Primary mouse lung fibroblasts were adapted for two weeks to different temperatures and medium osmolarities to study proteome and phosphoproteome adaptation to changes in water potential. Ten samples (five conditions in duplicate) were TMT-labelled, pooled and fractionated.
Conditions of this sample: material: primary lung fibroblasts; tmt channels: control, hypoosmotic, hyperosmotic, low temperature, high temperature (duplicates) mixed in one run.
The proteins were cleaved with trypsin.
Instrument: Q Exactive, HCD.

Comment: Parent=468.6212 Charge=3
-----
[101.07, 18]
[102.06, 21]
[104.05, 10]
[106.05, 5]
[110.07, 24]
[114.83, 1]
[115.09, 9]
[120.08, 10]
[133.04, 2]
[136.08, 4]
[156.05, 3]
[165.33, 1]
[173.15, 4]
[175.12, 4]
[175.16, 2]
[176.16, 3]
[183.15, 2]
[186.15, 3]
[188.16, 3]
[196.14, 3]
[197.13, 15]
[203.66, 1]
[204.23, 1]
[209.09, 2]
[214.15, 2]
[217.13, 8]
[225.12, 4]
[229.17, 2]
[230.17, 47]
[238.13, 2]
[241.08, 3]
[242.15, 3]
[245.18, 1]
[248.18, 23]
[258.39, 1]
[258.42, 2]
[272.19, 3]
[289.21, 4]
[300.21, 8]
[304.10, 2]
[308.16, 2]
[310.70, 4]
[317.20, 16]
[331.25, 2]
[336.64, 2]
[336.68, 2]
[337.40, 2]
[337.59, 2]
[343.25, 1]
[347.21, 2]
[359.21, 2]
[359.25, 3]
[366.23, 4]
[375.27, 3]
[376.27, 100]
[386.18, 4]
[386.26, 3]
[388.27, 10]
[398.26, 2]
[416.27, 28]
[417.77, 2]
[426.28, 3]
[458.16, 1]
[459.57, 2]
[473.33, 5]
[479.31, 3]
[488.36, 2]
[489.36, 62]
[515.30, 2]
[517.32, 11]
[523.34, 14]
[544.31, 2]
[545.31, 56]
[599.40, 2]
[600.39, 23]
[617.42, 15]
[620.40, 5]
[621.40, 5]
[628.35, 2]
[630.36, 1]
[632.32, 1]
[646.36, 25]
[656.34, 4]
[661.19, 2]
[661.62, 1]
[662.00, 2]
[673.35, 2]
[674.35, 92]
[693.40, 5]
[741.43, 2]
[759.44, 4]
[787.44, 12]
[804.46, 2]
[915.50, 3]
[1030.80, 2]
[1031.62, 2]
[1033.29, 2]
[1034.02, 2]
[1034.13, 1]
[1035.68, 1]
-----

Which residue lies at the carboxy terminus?
It is lysine (K).

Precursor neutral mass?
1402.842 Da, the result of (m/z minus 1.00728) times 3.

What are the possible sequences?
[TMT6plex]-SVEELQLK[TMT6plex], probability 99%

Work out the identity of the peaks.
101.07: immonium Q | 102.06: immonium E | 214.15: internal LQ-CO | 230.17: whole tag | 242.15: internal LQ | 245.18: y2^2 | 289.21: a1 | 317.20: b1 | 359.25: y1-NH3 | 376.27: y1 | 388.27: a2 | 398.26: b2-H2O | 416.27: b2 | 489.36: y2 | 517.32: a3 | 545.31: b3 | 599.40: y3-H2O | 600.39: y3-NH3 | 617.42: y3 | 646.36: a4 | 656.34: b4-H2O | 674.35: b4 | 759.44: a5 | 787.44: b5 | 915.50: b6

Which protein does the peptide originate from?
CAP-Gly domain-containing linker protein 1 (Clip1, Q922J3), residues 910 to 917.

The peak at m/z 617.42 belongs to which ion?
m/z 617.42 is labelled y3, which refers to the last 3 residues (QLK), charge 1+.

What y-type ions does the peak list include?
y1, y2 and y3.

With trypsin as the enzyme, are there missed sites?
No, none.